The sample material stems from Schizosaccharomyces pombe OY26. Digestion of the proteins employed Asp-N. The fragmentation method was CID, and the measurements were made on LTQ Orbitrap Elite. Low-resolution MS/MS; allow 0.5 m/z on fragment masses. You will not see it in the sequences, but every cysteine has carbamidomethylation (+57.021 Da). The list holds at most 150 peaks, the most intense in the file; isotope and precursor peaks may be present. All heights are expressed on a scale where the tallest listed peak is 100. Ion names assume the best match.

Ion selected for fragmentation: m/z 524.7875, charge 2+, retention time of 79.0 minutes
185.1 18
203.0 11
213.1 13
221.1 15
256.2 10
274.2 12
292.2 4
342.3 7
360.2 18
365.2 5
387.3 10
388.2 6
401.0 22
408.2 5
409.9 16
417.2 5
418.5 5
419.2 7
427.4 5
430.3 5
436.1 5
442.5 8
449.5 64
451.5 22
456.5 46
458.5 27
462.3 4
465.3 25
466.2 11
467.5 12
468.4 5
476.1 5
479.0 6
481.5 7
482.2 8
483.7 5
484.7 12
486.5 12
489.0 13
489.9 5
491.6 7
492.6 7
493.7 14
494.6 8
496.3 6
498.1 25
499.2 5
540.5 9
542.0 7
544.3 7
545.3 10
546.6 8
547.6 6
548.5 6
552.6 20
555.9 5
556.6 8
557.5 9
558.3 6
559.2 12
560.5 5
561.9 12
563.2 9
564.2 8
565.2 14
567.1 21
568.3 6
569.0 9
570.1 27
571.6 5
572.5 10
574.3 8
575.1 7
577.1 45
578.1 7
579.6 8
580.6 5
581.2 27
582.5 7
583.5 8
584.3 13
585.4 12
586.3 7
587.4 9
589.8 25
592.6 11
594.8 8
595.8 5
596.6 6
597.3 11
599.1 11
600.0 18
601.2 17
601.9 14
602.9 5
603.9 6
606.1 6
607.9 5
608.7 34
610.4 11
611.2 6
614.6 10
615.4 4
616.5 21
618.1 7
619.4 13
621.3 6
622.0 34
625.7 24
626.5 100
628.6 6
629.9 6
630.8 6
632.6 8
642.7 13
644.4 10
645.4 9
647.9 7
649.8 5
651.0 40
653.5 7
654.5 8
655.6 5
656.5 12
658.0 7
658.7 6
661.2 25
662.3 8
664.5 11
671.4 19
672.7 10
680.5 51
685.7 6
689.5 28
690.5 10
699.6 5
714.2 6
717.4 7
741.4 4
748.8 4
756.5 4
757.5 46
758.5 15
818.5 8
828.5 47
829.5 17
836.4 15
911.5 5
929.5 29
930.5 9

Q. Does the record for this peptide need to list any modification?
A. No, none to report.

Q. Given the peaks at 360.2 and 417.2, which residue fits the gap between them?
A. The spacing of 57.0 matches glycine (G), whose residue mass is 57.0.

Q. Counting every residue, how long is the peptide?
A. It contains 10 residues.

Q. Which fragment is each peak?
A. 221.1 y2, 292.2 y3, 689.5 y7, 836.4 y8, 213.1 b2, 360.2 b3, 417.2 b4, 545.3 b5, 644.4 b6, 757.5 b7, 828.5 b8, 929.5 b9, 818.5 y8-H2O, 342.3 b3-H2O, 626.5 b6-H2O, 911.5 b9-H2O, 185.1 a2, 690.5 y7 isotope, 758.5 b7 isotope, 829.5 b8 isotope, 930.5 b9 isotope

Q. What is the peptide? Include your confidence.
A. DPFGKVIATT
Conf.: high, 99%